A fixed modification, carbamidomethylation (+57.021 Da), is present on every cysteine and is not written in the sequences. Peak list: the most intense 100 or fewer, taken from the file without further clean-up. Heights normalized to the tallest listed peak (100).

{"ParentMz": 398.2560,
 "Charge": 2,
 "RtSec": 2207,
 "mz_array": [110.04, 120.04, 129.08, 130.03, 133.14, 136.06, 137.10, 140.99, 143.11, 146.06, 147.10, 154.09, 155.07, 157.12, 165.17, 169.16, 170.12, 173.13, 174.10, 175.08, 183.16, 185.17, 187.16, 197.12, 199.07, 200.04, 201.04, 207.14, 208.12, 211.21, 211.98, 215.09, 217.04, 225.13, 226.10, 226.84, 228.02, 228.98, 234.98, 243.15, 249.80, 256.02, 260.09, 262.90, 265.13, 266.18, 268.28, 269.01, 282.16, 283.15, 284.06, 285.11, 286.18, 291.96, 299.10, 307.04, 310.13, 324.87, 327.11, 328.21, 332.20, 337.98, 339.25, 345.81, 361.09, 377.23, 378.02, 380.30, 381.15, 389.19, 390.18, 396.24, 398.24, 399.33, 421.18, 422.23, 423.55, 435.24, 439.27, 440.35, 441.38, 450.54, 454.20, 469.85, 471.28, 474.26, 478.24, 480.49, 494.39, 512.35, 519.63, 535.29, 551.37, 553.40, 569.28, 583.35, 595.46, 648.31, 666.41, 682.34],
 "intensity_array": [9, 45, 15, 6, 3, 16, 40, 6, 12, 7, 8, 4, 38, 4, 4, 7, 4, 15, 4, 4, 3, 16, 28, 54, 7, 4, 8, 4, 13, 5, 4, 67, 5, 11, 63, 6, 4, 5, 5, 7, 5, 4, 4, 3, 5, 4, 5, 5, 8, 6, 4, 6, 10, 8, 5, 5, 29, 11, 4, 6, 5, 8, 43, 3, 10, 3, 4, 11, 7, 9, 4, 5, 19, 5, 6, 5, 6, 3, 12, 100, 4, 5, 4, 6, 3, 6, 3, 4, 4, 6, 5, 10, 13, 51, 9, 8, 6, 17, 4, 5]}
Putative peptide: ELITLAK[Label:13C(6)15N(2)] - 0.99
Modifications: a heavy SILAC label on K7
Molecular formula: C30[13C]6H66N6[15N]2O11
Bond coverage: 5 of 6
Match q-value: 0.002
Species: Homo sapiens
Order not shown by the fragments: E1-L2
Fragment matches:
mz,ion
137.10,y1-H2O
155.07,y1
208.12,y2-H2O
215.09,a2
225.13,b2-H2O
226.10,y2
243.15,b2
328.21,a3
339.25,y3
389.19,p-H2O++
439.27,b4-H2O
440.35,y4
441.38,y4 isotope
535.29,y5-H2O
553.40,y5

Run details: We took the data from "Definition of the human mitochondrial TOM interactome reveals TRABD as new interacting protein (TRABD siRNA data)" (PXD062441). The sample is from Homo sapiens. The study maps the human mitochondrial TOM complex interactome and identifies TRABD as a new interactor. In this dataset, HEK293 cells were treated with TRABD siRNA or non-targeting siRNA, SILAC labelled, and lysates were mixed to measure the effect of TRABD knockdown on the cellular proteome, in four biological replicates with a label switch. Experimental condition: strain: HEK293 Flp-In T-REx; material: whole cell lysate; medium: SILAC DMEM high glucose with 10% dialyzed FBS; time: 72 h after siRNA transfection; silac mix: TRABD siRNA versus non-targeting siRNA. Digestion: trypsin. Instrument: Orbitrap Ascend; fragmentation: HCD. Fragment masses are of low resolution, good to about 0.5 m/z.